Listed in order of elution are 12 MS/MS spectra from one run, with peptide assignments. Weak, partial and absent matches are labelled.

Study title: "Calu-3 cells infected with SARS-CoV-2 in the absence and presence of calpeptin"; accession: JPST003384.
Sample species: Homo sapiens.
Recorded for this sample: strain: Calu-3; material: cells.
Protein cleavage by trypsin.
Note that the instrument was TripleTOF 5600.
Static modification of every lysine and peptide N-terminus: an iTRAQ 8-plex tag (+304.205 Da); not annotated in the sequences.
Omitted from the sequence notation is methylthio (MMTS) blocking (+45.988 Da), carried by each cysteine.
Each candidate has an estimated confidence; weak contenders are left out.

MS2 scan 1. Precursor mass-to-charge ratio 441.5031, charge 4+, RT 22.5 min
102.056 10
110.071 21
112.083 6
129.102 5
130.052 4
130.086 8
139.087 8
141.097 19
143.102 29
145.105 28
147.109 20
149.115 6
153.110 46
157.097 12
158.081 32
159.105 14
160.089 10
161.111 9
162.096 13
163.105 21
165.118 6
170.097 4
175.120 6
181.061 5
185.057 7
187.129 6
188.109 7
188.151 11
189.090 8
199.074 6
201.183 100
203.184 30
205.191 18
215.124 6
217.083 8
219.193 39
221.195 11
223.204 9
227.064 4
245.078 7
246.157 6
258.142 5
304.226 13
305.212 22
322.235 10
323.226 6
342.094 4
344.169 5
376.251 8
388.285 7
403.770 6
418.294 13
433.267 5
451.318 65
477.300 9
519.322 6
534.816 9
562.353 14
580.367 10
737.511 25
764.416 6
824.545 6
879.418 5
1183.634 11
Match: KSEDDEK
Confidence: 0.99
Next best: nothing close
Mods: only the fixed ones; Measured neutral mass: 1761.983 Da
Peak identities: 451.318 = y1+, 580.367 = y2+, 737.511 = b1+, 824.545 = b2+, 477.300 = b3++, 534.816 = b4++, 1183.634 = b5+, 562.353 = y2-H2O+, 403.770 = b2-H2O++, 102.056 = imm E, 305.212 = cleaved tag

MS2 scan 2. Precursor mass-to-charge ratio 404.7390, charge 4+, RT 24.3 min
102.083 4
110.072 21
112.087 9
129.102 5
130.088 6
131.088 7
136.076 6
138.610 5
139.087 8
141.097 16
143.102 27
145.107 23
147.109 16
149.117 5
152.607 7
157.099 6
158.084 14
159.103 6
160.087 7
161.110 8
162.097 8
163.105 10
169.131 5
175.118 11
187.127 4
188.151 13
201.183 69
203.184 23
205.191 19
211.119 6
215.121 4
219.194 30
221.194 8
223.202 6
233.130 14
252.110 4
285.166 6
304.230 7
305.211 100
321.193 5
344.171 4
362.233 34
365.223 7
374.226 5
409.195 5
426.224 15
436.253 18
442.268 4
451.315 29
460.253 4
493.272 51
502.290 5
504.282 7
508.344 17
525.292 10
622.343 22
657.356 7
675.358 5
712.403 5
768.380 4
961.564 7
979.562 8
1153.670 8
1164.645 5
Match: GTGARPYTGK
Confidence: 0.90
Next best: nothing close
Mods: only the fixed ones; Measured neutral mass: 1614.927 Da
Peak identities: 451.315 = y1+, 508.344 = y2+, 1153.670 = y8+, 362.233 = b1+, 374.226 = b5++, 504.282 = b7++, 502.290 = b3-H2O+, 365.223 = b5-H2O++, 112.087 = imm R-NH3, 136.076 = imm Y, 305.211 = cleaved tag

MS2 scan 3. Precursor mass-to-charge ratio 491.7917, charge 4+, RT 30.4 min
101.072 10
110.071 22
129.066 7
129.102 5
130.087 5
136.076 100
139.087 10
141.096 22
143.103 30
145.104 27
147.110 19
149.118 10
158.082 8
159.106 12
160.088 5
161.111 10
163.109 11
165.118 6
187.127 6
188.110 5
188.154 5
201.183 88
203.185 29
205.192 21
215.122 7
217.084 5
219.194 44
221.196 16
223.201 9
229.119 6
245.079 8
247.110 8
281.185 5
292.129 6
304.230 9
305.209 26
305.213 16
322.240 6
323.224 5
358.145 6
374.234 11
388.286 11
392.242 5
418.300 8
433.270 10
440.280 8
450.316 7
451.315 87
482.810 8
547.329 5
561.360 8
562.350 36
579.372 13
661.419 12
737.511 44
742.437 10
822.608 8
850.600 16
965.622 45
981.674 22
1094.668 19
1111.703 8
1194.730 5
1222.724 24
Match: KLDEQYQK
Confidence: 0.99
Next best: nothing close
Mods: only the fixed ones; Measured neutral mass: 1963.138 Da
Peak identities: 451.315 = y1+, 579.372 = y2+, 742.437 = y3+, 737.511 = b1+, 850.600 = b2+, 965.622 = b3+, 1094.668 = b4+, 1222.724 = b5+, 562.350 = y2-NH3+, 822.608 = a2+, 1194.730 = a5+, 101.072 = imm Q, 136.076 = imm Y, 305.213 = cleaved tag

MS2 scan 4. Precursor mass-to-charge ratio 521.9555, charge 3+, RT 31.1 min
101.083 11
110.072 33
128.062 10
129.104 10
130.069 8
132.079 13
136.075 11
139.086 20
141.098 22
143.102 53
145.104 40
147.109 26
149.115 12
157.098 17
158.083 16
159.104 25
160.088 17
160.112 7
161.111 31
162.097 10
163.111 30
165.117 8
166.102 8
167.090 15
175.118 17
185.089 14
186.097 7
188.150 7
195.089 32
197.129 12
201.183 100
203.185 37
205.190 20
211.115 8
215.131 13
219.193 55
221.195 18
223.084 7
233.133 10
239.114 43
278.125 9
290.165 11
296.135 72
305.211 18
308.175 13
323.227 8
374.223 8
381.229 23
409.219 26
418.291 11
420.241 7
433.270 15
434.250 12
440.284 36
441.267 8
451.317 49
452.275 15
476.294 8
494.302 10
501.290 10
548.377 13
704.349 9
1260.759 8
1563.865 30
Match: FYGMFYK
Confidence: 0.80
Next best: nothing close
Measured neutral mass: 1562.845 Da
Peak identities: 451.317 = y1+, 381.229 = y3++, 452.275 = b1+, 136.075 = imm Y, 305.211 = cleaved tag

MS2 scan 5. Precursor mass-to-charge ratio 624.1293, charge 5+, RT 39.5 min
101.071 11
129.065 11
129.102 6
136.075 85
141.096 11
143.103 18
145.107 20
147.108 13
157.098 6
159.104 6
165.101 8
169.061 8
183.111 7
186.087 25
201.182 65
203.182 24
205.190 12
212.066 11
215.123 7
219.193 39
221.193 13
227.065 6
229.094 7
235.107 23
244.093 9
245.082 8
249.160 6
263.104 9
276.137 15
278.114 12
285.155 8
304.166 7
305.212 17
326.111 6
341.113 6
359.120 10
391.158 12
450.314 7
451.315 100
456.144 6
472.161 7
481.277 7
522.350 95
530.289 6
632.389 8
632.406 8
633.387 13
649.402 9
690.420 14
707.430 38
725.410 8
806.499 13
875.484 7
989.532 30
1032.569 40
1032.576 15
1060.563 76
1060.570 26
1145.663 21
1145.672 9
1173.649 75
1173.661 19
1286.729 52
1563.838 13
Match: TSRPENAIIYNNNEDFQVGQAK
Confidence: 0.99
Next best: nothing close
Mods: only the fixed ones; Measured neutral mass: 3115.610 Da
Peak identities: 451.315 = y1+, 522.350 = y2+, 707.430 = y4+, 806.499 = y5+, 649.402 = b3+, 875.484 = b5+, 989.532 = b6+, 1060.570 = b7+, 1173.649 = b8+, 1286.729 = b9+, 725.410 = b10++, 1563.838 = b11+, 633.387 = y3-NH3+, 1032.569 = a7+, 129.102 = VG-CO internal, 157.098 = VG internal, 186.087 = NA internal, 229.094 = NN internal, 244.093 = EN internal, 278.114 = YN internal, 285.155 = QVG internal, 359.120 = NED internal, 391.158 = DFQ internal, 101.071 = imm Q, 136.075 = imm Y, 305.212 = cleaved tag

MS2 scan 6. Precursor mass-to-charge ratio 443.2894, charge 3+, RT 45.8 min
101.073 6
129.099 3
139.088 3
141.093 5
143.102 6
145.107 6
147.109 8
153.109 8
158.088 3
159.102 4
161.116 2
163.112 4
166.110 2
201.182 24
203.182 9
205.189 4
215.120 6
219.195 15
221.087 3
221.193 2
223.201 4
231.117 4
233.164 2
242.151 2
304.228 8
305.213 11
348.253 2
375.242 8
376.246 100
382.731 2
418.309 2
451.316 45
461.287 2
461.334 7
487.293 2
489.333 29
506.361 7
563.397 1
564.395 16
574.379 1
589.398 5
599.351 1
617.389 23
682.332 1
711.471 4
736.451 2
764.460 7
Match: AAAVFIK
Confidence: 0.60
Next best: GLAAFLK (confidence 0.25)
Measured neutral mass: 1326.846 Da
Peak identities (first sequence): 451.316 = y1+, 564.395 = y2+, 711.471 = y3+, 376.246 = b1+, 617.389 = b4+, 764.460 = b5+, 348.253 = a1+, 589.398 = a4+, 305.213 = cleaved tag

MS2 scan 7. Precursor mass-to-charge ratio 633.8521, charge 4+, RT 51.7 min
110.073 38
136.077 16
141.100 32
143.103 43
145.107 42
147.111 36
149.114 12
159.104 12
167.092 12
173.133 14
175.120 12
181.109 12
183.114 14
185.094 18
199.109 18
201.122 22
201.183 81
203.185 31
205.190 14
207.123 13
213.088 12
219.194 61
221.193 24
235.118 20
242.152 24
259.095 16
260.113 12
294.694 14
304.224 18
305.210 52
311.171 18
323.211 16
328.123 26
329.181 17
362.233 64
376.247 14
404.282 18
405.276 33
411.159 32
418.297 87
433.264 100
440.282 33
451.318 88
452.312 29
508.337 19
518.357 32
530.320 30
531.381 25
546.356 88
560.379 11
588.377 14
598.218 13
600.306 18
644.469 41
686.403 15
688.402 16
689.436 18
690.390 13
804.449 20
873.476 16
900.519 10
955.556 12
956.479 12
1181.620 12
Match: GALPDDTEALQSLIDTHK
Confidence: 0.90
Next best: nothing close
Mods: only the fixed ones; Measured neutral mass: 2531.379 Da
Peak identities: 451.318 = y1+, 588.377 = y2+, 294.694 = y2++, 689.436 = y3+, 804.449 = y4+, 362.233 = b1+, 433.264 = b2+, 546.356 = b3+, 873.476 = b6+, 900.519 = y5-NH3+, 405.276 = a2+, 518.357 = a3+, 311.171 = LQS-H2O internal, 329.181 = LQS internal, 110.073 = imm H, 305.210 = cleaved tag

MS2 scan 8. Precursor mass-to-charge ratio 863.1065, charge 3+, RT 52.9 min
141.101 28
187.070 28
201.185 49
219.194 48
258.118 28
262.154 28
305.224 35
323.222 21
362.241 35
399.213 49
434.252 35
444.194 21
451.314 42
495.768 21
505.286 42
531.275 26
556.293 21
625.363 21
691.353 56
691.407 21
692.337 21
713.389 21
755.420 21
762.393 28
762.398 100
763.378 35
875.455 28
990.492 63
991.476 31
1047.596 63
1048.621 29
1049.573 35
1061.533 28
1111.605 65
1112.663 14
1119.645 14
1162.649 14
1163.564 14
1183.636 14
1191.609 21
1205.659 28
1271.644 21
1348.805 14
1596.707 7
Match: EAADAIDAEGASAPLM(ox)ELLHSR
Confidence: 0.90
Next best: nothing close
Mods: oxidation on M16; Measured neutral mass: 2586.298 Da
Peak identities: 262.154 = y2+, 399.213 = y3+, 625.363 = y5+, 1111.605 = y9+, 556.293 = y9++, 434.252 = b1+, 505.286 = b2+, 691.353 = b4+, 762.393 = b5+, 875.455 = b6+, 990.492 = b7+, 1061.533 = b8+, 1163.564 = b20++, 1205.659 = y11-CH4SO+, 713.389 = PLM(ox)ELL internal

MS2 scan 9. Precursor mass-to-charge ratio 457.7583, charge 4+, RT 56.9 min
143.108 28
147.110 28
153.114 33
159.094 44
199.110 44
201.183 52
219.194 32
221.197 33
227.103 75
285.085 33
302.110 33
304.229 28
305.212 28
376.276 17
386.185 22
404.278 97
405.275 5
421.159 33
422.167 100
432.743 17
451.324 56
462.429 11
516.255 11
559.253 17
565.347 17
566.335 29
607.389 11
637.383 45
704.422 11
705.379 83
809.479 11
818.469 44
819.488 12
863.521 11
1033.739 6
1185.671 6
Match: VWDLFPEADK
Confidence: 0.99
Next best: nothing close
Mods: only the fixed ones; Measured neutral mass: 1827.004 Da
Peak identities: 451.324 = y1+, 566.335 = y2+, 637.383 = y3+, 404.278 = b1+, 705.379 = b3+, 818.469 = b4+, 159.094 = imm W, 305.212 = cleaved tag

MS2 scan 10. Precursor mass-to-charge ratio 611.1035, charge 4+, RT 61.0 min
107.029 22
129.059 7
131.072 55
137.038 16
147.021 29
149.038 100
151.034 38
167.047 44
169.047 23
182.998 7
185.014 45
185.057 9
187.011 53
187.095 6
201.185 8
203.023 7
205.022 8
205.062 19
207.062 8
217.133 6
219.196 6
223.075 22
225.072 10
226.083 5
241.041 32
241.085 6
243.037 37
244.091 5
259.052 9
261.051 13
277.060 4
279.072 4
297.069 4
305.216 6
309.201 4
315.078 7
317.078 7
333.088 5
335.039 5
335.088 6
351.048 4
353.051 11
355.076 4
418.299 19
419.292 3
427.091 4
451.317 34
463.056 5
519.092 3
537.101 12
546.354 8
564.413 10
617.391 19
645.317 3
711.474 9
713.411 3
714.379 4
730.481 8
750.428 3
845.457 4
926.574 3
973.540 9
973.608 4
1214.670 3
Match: IQAINEIGAGPFSQFIK
Confidence: 0.90
Next best: nothing close
Mods: only the fixed ones; Measured neutral mass: 2440.385 Da
Peak identities: 451.317 = y1+, 564.413 = y2+, 711.474 = y3+, 926.574 = y5+, 418.299 = b1+, 546.354 = b2+, 617.391 = b3+, 730.481 = b4+, 305.216 = cleaved tag

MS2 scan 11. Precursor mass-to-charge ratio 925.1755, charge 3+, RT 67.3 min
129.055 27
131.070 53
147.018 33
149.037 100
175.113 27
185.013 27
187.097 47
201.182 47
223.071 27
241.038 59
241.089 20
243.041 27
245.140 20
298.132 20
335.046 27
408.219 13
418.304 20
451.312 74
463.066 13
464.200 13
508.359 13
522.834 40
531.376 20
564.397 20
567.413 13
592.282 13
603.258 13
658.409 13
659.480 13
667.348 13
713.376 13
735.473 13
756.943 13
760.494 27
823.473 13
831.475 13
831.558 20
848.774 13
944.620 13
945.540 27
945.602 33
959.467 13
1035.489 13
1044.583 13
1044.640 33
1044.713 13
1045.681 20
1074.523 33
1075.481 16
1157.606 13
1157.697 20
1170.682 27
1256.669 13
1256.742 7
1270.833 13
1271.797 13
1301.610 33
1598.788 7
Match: ILATGANVILTTGGIDDMCLK
Confidence: 0.90
Next best: nothing close
Mods: only the fixed ones; Measured neutral mass: 2772.505 Da
Peak identities: 451.312 = y1+, 564.397 = y2+, 959.467 = y5+, 1301.610 = y9+, 418.304 = b1+, 531.376 = b2+, 760.494 = b5+, 1044.640 = b8+, 1157.697 = b9+, 1598.788 = y12-H2O+

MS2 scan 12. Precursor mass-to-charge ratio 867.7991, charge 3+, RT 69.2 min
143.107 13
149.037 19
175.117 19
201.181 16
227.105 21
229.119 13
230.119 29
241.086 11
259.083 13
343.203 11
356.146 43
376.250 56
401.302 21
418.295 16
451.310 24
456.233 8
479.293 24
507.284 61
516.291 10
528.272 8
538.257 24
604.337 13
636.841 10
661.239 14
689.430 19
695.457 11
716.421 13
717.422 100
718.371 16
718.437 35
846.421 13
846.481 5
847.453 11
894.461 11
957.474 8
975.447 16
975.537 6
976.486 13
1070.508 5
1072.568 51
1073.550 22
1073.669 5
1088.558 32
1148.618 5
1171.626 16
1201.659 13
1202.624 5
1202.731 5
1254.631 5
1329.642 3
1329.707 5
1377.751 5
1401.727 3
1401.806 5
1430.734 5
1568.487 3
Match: AMPLPEEVTQILEENSDLIR
Confidence: 0.99
Next best: nothing close
Mods: only the fixed ones; Measured neutral mass: 2600.375 Da
Peak identities: 175.117 = y1+, 846.421 = y7+, 1088.558 = y9+, 1201.659 = y10+, 1329.707 = y11+, 1430.734 = y12+, 894.461 = y15++, 376.250 = b1+, 507.284 = b2+, 604.337 = b3+, 717.422 = b4+, 1072.568 = b7+, 1171.626 = b8+, 957.474 = y8-H2O+, 479.293 = a2+, 689.430 = a4+, 229.119 = EV internal